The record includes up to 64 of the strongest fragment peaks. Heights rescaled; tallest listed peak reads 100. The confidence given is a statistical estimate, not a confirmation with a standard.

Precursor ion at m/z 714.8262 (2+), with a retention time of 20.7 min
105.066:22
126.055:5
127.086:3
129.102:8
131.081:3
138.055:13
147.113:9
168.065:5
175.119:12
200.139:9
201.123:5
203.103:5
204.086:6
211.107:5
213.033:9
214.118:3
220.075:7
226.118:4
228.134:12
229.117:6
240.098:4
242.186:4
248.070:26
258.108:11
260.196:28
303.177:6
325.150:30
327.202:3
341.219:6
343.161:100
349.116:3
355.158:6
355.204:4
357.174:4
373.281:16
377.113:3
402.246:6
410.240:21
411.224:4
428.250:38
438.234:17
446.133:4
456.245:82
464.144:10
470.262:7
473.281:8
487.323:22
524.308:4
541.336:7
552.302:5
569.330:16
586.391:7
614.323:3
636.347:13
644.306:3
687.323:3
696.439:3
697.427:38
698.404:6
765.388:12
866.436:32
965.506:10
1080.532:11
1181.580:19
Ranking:
  SC[+57.0215]TDVTEYAVQR [99%]
PTMs: carbamidomethylation on C2 | Precursor mass error: +1.9 ppm | Matched intensity: 22% | Bond coverage: 10 of 11 | Protein match: TRIO and F-actin-binding protein (TRIOBP, Q9H2D6)
Peaks accounted for: 175.119 -> y1 | 303.177 -> y2 | 402.246 -> y3 | 473.281 -> y4 | 636.347 -> y5 | 765.388 -> y6 | 866.436 -> y7 | 965.506 -> y8 | 1080.532 -> y9 | 1181.580 -> y10 | 248.070 -> b2 | 349.116 -> b3 | 464.144 -> b4 | 446.133 -> b4-H2O | 220.075 -> a2 | 377.113 -> internal C[+57.0215]TD

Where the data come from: Organism of origin: Homo sapiens. The sample: strain: HEK293T; material: cell lysate; extract: anti-FLAG immunoprecipitate, 3×FLAG peptide eluate; time: 48 h after transfection. Proteolysis: trypsin. Mass spectrometer Q Exactive HF, fragmentation HCD.